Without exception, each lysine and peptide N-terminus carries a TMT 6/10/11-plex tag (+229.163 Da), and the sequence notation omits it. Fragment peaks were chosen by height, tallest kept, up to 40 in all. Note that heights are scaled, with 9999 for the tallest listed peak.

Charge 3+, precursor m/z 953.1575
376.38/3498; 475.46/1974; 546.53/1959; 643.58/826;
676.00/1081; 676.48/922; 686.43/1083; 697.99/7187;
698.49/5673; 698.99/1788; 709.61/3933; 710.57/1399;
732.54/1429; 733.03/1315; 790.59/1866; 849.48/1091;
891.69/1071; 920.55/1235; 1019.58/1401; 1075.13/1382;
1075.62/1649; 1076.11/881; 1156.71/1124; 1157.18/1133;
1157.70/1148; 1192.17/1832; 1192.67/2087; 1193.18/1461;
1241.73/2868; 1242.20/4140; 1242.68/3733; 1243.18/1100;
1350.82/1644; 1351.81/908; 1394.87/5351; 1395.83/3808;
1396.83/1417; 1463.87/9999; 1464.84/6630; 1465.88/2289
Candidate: ATQLFTN[+0.9840]QTDIPNMEDVYAVK
Chance of being right: 60%
Not ruled out: ATQLFTNQ[+0.9840]TDIPNMEDVYAVK (confidence 25%)
The site of the modification is ambiguous.
Organism: Mus musculus; Observed mass: 2856.451 Da
Peaks accounted for (best match):
376.38/3498 "y1"; 475.46/1974 "y2"; 546.53/1959 "y3"; 643.58/826 "b4";
676.00/1081 "b10^2"; 676.48/922 "none"; 686.43/1083 "none"; 697.99/7187 "y10^2";
698.49/5673 "none"; 698.99/1788 "none"; 709.61/3933 "y4"; 710.57/1399 "y4 iso1";
732.54/1429 "b11^2"; 733.03/1315 "none"; 790.59/1866 "b5"; 849.48/1091 "none";
891.69/1071 "b6"; 920.55/1235 "none"; 1019.58/1401 "none"; 1075.13/1382 "b17^2";
1075.62/1649 "none"; 1076.11/881 "none"; 1156.71/1124 "b18^2"; 1157.18/1133 "none";
1157.70/1148 "none"; 1192.17/1832 "b19^2"; 1192.67/2087 "none"; 1193.18/1461 "none";
1241.73/2868 "b20^2"; 1242.20/4140 "none"; 1242.68/3733 "none"; 1243.18/1100 "none";
1350.82/1644 "b10"; 1351.81/908 "b10 iso1"; 1394.87/5351 "y10"; 1395.83/3808 "y10 iso1";
1396.83/1417 "none"; 1463.87/9999 "b11"; 1464.84/6630 "b11 iso1"; 1465.88/2289 "none"

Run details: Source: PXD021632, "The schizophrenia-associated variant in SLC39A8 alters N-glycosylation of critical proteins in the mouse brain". The biological source of the sample is Mus musculus. Cortex lysed in SDS, S-trap tryptic digestion, N-glycopeptide enrichment by HILIC and multi-lectin (ConA, WGA, RCA120), PNGase F deglycosylation, TMT 10-plex labelling, high-pH fractionation into 15 fractions, Orbitrap Fusion Lumos LC-MS/MS. The sample: material: cerebral cortex; time: adult; extract: N-glycopeptides (HILIC and multi-lectin enrichment, PNGase F deglycosylated); fraction: 9. Proteins were subjected to digestion with trypsin. Spectra were recorded on Orbitrap Fusion Lumos using CID fragmentation. Expect fragment mass errors of up to 0.5 m/z.